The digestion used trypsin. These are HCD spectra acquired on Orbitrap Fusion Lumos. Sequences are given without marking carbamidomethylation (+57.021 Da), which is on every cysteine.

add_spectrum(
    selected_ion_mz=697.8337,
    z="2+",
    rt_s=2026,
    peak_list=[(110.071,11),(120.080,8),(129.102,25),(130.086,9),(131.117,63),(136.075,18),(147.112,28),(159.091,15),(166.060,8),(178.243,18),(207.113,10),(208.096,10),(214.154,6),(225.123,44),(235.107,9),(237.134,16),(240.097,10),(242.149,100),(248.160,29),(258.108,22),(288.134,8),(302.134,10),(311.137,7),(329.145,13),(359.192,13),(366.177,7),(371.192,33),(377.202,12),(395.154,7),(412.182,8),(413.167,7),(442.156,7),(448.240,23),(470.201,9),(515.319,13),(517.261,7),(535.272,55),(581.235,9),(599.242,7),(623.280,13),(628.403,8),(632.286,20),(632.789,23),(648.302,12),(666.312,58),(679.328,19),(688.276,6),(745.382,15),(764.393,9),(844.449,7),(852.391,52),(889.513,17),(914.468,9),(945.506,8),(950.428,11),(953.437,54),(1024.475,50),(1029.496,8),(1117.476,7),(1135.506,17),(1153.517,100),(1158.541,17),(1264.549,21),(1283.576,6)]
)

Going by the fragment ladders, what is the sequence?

Neutral mass 1393.653 Da (precursor m/z 697.8337, 2+).

The y-ion series, read from the C-terminus, with a start of 19.018 (water plus a proton):
y1 147.112: +128.094 = K
y2 248.160: +101.048 = T
y3 377.202: +129.042 = E
y4 448.240: +71.038 = A
y5 535.272: +87.032 = S
y6 666.312: +131.040 = M
y7 852.391: +186.079 = W
y8 953.437: +101.046 = T
y9 1024.475: +71.038 = A
y10 1153.517: +129.042 = E
Gap between the last y ion and the whole peptide (MH+): 241.14 = perhaps L/I + Q (order unknown)

b series, read from the N-terminus, starting from a proton (1.007):
b2 242.149: +241.142 = perhaps L/I + Q (order unknown)
b3 371.192: +129.043 = E

The steps fix {241.142}EATWMSAETK, where a mass stands for residues that they leave open.

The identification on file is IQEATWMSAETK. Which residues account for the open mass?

The gap of 241.142 is IQ, calculated 241.143.
Calculated mass 1393.655 Da; observed 1393.653 Da.

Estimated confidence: very high
Assigned peaks: b2 at 242.15; y10 at 1153.52; y6 at 666.31; y5 at 535.27; y8 at 953.44; y7 at 852.39; y9 at 1024.48; b2-NH3 at 225.12; b3 at 371.19; y2 at 248.16; y1 at 147.11; y1-H2O at 129.10; y11-H2O 2+ M+1 at 632.79; y4 at 448.24; int. QE at 258.11; y11-NH3 at 1264.55; y11-H2O 2+ at 632.29; y10-H2O at 1135.51; immonium W at 159.09; y3-H2O at 359.19; int. QEA at 329.15; y3 at 377.20; y6-H2O at 648.30; int. QE-H2O at 240.10; int. EAT at 302.13; y1-NH3 at 130.09; int. TW at 288.13; int. QEA-H2O at 311.14; y5-H2O at 517.26; a2 at 214.15